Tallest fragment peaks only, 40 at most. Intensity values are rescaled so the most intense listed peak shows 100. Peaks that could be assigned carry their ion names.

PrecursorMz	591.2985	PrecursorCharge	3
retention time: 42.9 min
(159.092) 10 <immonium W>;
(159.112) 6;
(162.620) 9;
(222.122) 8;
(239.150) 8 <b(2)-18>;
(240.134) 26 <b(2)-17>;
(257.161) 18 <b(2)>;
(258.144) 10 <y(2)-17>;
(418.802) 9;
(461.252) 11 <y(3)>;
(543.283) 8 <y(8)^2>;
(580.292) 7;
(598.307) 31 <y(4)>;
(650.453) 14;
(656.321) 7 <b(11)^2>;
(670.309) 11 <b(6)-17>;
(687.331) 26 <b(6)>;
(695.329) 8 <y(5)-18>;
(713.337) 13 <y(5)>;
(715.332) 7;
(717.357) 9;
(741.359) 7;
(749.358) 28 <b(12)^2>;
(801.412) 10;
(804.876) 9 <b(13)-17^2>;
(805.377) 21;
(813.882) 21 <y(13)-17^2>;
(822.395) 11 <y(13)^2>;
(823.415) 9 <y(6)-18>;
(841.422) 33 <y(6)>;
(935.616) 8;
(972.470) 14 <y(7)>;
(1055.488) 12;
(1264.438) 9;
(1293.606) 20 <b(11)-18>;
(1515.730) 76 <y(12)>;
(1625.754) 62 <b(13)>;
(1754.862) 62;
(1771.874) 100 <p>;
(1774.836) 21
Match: KQSVEDIMKDHWQK
Match probability: 0.99
Modifications: none
Mass error: +0.8 ppm
Matched intensity: 72%
Backbone bonds with an ion: 10 of 13
Observed mass: 1770.874 Da

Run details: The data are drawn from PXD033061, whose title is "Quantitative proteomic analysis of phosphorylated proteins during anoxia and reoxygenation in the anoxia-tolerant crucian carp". The sample derives from Carassius carassius. Experimental condition: material: brain; extract: phosphopeptides (TiO2 enrichment). The proteins were cleaved with trypsin. The instrument in this experiment was Q Exactive.